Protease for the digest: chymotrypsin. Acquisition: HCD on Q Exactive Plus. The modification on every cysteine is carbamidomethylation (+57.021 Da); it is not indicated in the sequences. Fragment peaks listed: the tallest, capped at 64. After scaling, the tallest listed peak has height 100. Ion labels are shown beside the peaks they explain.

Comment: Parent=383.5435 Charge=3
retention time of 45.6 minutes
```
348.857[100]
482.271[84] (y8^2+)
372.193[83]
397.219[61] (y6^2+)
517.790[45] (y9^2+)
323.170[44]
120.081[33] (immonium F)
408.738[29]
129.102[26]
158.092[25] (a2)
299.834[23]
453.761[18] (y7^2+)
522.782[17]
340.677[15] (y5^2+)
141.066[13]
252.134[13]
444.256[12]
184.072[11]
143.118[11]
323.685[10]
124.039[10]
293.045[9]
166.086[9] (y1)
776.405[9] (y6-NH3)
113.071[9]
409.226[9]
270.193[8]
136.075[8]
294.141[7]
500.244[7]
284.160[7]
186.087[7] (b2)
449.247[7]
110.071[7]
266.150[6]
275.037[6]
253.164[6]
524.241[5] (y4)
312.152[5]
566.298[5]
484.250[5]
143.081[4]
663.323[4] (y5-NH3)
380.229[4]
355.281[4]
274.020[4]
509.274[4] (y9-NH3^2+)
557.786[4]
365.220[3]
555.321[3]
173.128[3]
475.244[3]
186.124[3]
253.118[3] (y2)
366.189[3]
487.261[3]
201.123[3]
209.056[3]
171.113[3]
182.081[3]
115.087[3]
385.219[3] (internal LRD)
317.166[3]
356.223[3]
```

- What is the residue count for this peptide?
  It contains 10 residues.

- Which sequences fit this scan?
  NAGILRDRSF
Reliability: confident

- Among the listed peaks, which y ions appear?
  y1, y2, y4, y5, y6, y7, y8 and y9.

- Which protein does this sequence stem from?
  Peroxisomal multifunctional enzyme type 2 (HSD17B4, P51659), residues 99 to 108.